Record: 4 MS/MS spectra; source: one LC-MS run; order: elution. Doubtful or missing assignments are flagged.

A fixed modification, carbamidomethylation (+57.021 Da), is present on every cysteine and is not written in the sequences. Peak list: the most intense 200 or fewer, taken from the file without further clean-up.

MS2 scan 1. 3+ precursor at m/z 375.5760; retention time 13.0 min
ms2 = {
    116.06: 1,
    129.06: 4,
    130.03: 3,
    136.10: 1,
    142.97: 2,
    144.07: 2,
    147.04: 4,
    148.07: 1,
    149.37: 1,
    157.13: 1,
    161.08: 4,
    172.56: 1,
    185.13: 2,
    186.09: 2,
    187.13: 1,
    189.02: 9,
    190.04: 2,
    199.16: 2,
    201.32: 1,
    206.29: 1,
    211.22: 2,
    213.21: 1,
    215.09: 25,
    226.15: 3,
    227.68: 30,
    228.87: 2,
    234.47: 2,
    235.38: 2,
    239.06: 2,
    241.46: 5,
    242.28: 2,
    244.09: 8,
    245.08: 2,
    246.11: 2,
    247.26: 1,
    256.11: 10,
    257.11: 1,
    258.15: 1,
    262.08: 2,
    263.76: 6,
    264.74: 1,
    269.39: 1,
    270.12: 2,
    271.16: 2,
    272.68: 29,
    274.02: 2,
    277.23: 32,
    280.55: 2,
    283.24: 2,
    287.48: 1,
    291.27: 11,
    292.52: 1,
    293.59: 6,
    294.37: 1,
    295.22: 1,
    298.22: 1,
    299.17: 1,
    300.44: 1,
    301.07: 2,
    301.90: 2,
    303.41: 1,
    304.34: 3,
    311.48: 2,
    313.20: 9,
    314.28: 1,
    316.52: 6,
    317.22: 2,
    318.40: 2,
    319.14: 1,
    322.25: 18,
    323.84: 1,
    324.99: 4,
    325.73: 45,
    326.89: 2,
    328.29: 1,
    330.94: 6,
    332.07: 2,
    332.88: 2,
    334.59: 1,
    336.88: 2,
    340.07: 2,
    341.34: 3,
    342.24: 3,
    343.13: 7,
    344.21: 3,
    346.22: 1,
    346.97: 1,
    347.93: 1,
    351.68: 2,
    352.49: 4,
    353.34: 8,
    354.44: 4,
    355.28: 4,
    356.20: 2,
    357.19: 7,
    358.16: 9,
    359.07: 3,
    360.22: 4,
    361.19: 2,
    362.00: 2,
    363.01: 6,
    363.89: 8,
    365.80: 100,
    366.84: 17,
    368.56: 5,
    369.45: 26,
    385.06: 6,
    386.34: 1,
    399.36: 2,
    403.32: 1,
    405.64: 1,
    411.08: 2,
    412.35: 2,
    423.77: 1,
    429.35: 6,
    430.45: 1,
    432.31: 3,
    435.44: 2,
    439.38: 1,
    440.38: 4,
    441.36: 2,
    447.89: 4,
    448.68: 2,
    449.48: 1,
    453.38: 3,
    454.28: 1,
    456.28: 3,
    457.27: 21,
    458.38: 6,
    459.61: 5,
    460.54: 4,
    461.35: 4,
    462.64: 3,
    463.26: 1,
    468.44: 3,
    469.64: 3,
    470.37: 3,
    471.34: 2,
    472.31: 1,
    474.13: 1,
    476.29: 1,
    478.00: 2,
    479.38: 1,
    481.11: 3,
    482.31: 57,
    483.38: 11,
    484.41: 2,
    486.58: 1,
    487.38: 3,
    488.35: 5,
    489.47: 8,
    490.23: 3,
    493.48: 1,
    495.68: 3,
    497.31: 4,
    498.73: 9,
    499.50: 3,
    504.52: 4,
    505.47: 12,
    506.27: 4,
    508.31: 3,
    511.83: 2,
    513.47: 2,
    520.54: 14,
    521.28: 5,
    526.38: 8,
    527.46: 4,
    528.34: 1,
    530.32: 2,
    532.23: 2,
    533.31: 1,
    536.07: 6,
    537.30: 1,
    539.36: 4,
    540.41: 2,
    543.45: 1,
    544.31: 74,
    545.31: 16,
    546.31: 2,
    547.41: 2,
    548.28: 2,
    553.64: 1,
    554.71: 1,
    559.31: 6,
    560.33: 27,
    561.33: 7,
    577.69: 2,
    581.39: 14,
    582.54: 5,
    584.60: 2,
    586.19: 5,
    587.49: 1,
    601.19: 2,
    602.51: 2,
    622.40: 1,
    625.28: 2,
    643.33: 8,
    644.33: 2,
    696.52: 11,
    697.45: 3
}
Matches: {"VRILVN[Deamidated]GKPK": 0.99}
Annotated peaks: 215.09 (y4++ or y6+++); 256.11 (b2); 272.68 (y5++); 291.27 (b5++); 322.25 (y6++); 429.35 (y4); 430.45 (y4 M+1); 482.31 (b4); 483.38 (b4 M+1); 544.31 (y5); 545.31 (y5 M+1); 581.39 (b5); 582.54 (b5 M+1); 643.33 (y6); 644.33 (y6 M+1); 696.52 (b6); 697.45 (b6 M+1)

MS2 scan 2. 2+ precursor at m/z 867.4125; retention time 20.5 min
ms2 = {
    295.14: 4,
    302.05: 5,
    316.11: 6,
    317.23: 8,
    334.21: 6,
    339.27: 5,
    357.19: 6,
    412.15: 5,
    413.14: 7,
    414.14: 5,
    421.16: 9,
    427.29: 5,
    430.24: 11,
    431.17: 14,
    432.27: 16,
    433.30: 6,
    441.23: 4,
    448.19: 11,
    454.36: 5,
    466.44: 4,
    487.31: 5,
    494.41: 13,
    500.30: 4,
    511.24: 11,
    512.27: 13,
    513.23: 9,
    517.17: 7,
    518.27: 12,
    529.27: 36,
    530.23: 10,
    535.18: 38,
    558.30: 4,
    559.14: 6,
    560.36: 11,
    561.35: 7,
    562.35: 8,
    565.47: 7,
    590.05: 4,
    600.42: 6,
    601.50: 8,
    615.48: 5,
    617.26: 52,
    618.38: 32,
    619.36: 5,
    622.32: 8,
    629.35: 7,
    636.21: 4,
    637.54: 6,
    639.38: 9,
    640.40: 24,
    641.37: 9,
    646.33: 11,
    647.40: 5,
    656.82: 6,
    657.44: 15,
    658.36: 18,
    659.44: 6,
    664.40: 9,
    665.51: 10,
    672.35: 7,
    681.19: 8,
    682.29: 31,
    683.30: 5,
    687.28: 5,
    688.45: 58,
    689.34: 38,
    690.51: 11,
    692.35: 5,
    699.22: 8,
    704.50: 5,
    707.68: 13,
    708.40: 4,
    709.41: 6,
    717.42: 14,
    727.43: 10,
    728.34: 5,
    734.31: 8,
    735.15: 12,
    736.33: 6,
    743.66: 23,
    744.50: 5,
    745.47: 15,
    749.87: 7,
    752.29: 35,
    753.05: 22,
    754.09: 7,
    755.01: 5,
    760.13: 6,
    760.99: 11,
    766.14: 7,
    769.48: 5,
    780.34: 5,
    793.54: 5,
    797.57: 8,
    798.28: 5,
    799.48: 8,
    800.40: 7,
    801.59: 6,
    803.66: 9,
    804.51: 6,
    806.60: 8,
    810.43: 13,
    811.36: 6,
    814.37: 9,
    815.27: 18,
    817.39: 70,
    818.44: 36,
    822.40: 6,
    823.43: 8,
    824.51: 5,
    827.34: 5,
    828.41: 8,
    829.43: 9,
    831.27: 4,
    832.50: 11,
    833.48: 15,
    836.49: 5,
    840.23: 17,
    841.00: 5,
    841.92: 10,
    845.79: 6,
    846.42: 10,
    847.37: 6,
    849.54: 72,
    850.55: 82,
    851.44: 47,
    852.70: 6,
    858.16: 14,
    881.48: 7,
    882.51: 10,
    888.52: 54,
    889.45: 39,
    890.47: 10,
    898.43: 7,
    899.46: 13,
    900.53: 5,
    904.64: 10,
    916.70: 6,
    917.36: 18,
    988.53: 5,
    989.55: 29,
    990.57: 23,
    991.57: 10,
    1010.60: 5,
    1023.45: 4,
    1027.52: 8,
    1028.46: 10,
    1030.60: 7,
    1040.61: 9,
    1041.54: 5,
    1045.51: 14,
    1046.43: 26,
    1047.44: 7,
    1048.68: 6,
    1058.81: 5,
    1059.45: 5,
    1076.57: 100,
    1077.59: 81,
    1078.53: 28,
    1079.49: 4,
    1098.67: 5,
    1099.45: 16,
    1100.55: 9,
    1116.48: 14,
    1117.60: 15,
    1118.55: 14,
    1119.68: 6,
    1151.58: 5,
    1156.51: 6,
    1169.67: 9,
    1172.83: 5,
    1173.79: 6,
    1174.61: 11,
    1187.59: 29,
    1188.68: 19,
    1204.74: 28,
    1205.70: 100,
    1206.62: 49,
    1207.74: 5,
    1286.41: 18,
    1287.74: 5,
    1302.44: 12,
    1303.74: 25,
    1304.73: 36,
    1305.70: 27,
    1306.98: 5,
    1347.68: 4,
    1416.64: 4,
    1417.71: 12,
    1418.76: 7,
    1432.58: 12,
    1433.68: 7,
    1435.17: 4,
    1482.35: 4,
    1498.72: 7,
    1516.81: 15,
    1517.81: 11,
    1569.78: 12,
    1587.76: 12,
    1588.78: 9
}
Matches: {"TEAQVQ[Deamidated]STAEAGQDVAK": 0.80, "TEAQ[Deamidated]VQSTAEAGQDVAK": 0.15}
The fragments leave the site open.
Annotated peaks (top candidate): 317.23 (y3); 412.15 (b4-H2O); 413.14 (b4-NH3); 430.24 (b4); 432.27 (y4); 511.24 (b5-H2O); 512.27 (b5-NH3); 529.27 (b5); 530.23 (b5 M+1); 560.36 (y5); 617.26 (y6); 640.40 (b6-H2O); 658.36 (b6); 659.44 (b6 M+1); 688.45 (y7); 717.42 (a7); 727.43 (b7-H2O); 745.47 (b7); 752.29 (y15++); 799.48 (y8-H2O); 817.39 (y8); 818.44 (y8 M+1); 828.41 (b8-H2O); 829.43 (b8-NH3); 846.42 (b8); 847.37 (b8 M+1); 888.52 (y9); 889.45 (y9 M+1); 899.46 (b9-H2O); 989.55 (y10); 990.57 (y10 M+1); 1028.46 (b10-H2O); 1046.43 (b10); 1047.44 (b10 M+1); 1076.57 (y11); 1077.59 (y11 M+1); 1117.60 (b11); 1118.55 (b11 M+1); 1156.51 (b12-H2O); 1174.61 (b12); 1187.59 (y12-H2O); 1188.68 (y12-H2O M+1); 1205.70 (y12); 1206.62 (y12 M+1); 1304.73 (y13); 1305.70 (y13 M+1); 1417.71 (b14); 1418.76 (b14 M+1); 1498.72 (b15-H2O); 1516.81 (b15); 1517.81 (b15 M+1); 1569.78 (b16-H2O); 1587.76 (b16); 1588.78 (b16 M+1)

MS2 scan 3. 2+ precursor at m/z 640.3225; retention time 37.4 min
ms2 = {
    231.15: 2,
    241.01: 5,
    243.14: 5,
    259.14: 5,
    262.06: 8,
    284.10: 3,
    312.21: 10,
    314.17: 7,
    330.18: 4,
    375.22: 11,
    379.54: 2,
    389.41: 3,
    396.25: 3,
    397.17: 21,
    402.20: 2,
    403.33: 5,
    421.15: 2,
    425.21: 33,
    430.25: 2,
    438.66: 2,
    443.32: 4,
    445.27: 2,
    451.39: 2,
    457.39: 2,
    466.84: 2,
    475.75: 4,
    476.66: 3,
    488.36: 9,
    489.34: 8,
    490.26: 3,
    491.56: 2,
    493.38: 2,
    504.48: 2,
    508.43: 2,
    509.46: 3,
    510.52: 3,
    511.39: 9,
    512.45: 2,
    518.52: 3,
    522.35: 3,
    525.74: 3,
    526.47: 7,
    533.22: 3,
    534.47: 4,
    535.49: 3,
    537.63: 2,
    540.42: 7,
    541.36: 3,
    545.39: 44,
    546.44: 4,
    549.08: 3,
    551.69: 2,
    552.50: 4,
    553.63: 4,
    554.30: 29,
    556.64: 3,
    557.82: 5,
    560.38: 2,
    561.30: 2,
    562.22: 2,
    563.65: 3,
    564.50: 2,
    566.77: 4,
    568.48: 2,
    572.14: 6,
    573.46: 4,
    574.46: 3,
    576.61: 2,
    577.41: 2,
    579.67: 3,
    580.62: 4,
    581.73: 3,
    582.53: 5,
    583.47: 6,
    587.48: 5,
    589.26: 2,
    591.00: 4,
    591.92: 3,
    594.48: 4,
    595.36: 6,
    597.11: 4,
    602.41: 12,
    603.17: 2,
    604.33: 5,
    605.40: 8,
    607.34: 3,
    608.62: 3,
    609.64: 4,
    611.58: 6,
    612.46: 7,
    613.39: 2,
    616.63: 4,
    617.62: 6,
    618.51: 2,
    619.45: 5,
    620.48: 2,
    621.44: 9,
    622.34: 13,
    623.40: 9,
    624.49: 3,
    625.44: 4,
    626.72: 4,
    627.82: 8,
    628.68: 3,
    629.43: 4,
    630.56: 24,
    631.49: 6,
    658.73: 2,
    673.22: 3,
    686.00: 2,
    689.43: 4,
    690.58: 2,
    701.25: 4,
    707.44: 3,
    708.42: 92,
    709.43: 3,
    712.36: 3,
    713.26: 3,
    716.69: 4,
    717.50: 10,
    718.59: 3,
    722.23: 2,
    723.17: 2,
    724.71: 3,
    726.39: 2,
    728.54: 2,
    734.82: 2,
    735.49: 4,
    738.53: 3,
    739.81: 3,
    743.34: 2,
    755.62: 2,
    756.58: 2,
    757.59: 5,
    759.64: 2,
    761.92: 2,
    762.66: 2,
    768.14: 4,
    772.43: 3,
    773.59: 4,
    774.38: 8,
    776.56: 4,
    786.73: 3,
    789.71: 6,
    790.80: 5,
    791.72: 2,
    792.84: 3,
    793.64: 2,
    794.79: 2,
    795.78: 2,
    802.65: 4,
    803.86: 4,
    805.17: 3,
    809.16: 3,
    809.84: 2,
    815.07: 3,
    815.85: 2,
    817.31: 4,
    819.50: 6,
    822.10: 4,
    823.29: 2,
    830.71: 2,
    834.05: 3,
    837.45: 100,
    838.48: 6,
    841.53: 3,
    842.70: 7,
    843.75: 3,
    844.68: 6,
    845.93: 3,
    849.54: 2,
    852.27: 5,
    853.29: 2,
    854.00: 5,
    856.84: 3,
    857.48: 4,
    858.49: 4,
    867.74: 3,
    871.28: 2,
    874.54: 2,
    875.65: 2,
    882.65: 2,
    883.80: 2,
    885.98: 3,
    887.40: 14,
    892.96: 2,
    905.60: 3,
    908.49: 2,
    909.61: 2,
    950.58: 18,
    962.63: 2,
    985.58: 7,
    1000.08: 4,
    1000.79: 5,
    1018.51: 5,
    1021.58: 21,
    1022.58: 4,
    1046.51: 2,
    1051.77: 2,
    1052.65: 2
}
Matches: {"EEALEYGLIDK": 0.99}
Annotated peaks: 231.15 (a2); 259.14 (b2); 312.21 (b3-H2O); 330.18 (b3); 375.22 (y3); 425.21 (b4-H2O); 443.32 (b4); 488.36 (y4); 511.39 (y9++); 545.39 (y5); 546.44 (y5 M+1); 554.30 (b5-H2O); 708.42 (y6); 709.43 (y6 M+1); 774.38 (b7-H2O); 837.45 (y7); 838.48 (y7 M+1); 887.40 (b8-H2O); 950.58 (y8); 1018.51 (b9); 1021.58 (y9); 1022.58 (y9 M+1)

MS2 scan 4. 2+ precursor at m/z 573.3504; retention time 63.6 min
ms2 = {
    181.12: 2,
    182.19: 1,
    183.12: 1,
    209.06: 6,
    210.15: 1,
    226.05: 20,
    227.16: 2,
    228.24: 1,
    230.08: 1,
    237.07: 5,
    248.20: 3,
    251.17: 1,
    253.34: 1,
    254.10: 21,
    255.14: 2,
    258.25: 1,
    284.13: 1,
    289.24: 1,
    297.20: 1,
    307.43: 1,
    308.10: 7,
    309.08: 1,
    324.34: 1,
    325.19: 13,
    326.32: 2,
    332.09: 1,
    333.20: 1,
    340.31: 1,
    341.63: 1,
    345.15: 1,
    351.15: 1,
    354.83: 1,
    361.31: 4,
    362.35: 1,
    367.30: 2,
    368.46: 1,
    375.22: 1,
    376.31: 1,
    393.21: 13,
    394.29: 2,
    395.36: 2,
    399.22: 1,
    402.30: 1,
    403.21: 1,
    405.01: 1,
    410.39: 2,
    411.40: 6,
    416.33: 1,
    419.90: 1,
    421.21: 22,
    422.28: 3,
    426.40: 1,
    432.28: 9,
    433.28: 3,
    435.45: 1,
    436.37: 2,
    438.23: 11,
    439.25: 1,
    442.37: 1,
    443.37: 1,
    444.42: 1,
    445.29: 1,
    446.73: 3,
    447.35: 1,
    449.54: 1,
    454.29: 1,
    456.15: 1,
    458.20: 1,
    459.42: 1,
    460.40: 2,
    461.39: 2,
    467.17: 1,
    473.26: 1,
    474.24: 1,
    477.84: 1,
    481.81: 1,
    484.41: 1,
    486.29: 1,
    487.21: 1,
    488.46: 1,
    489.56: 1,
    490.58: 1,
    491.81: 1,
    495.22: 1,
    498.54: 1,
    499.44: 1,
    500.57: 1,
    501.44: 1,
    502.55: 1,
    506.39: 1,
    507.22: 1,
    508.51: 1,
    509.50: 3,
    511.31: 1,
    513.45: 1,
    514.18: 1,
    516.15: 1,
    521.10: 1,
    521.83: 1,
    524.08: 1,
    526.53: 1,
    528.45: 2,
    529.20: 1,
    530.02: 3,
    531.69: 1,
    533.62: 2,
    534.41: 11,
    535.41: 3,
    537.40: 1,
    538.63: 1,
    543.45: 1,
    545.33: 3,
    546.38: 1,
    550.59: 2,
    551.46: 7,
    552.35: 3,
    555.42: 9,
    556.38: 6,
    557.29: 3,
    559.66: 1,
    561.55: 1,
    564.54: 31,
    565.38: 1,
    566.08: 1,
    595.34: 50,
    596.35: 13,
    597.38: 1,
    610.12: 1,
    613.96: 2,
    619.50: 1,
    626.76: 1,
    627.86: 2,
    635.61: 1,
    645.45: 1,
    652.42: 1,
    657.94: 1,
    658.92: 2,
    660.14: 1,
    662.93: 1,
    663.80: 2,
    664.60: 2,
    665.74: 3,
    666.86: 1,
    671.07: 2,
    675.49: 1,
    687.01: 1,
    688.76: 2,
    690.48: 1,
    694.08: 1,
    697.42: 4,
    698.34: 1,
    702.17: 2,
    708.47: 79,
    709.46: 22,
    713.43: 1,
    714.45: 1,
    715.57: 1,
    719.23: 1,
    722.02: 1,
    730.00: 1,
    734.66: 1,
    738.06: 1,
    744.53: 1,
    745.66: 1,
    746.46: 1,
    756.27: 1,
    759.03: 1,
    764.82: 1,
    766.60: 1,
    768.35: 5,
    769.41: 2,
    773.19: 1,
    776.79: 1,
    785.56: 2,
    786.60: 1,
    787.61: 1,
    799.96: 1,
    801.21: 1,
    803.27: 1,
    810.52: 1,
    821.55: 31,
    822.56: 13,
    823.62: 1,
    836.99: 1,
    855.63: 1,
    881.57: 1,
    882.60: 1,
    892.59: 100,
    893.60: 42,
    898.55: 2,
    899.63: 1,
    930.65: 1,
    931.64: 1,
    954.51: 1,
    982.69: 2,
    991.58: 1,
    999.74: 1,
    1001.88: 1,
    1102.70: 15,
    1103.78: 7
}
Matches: {"[Delta:H(2)C(2)]-QVAILYALTK": 0.55, "none of these": 0.45}
Annotated peaks: 226.05 (a2); 237.07 (b2-NH3); 248.20 (y2); 254.10 (b2); 308.10 (b3-NH3); 325.19 (b3); 361.31 (y3); 362.35 (y3 M+1); 411.40 (y7++); 421.21 (b4-NH3); 422.28 (b4-NH3 M+1); 432.28 (y4); 433.28 (y4 M+1); 438.23 (b4); 439.25 (b4 M+1); 446.73 (y8++); 534.41 (b5-NH3); 535.41 (b5-NH3 M+1); 551.46 (b5); 552.35 (b5 M+1); 564.54 (parent-H2O++); 595.34 (y5); 596.35 (y5 M+1); 697.42 (b6-NH3); 698.34 (b6-NH3 M+1); 708.47 (y6); 709.46 (y6 M+1); 768.35 (b7-NH3); 769.41 (b7-NH3 M+1); 785.56 (b7); 786.60 (b7 M+1); 821.55 (y7); 822.56 (y7 M+1); 892.59 (y8); 893.60 (y8 M+1)

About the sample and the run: The analysed material came from Bacillus subtilis subsp. subtilis str. 168. Experimental condition: strain: 168 trp+; material: cells (intracellular proteins); extract: Lys-C digest; method: LTQ Orbitrap Elite, CID. Precursor fragmentation: CID. The fragment scans are low resolution (about ±0.5 m/z).